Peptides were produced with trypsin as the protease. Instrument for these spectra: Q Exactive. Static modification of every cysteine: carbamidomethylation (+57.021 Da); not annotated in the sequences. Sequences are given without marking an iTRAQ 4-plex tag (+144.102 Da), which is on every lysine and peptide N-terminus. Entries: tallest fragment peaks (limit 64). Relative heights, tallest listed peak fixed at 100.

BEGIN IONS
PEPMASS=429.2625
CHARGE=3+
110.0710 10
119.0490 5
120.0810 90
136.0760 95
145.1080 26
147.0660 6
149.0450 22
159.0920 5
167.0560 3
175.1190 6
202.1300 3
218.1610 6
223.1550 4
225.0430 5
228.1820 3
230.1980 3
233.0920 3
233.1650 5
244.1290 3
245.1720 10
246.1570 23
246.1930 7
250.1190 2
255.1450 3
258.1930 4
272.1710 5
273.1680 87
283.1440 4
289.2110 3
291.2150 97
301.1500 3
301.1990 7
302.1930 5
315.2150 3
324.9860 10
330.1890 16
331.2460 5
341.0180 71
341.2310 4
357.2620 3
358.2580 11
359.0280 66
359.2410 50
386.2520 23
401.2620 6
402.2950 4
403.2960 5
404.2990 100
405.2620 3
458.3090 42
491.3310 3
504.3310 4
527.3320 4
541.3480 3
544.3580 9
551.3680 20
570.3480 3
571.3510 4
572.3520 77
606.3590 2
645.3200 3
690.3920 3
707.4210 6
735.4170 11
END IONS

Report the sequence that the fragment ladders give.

Charge 3+ and m/z 429.2625 put the neutral mass of the precursor at 1284.766 Da.

Starting from water plus a proton (19.018), the y series reads from the C-terminus:
y1 291.2150: +272.1972 = K(+144.10)
y2 404.2990: +113.0840 = L/I
y3 551.3680: +147.0690 = F
From the last y ion up to MH+: 734.40 = an unresolved gap

Stepping through the b ions from the N-terminus, beginning from a proton (1.007):
b1 246.1570: +245.1497 = T with the terminal +144.10
b2 359.2410: +113.0840 = L/I
b3 458.3090: +99.0680 = V
b4 572.3520: +114.0430 = N
b5 735.4170: +163.0650 = Y
Delta (MH+ - H2O - last b): 532.35 = an unresolved gap

It matches TLVNYFLK, which is 1284.769 Da by calculation. The ladders do not distinguish L from I.

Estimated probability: 99%
Fragment ions:
404.30,y2
291.22,y1
136.08,immonium Y
120.08,immonium F
572.35,b4
359.24,b2
458.31,b3
145.11,intact tag
246.16,b1
551.37,y3
735.42,b5
544.36,a4
707.42,a5
218.16,a1
331.25,a2
341.23,b2-H2O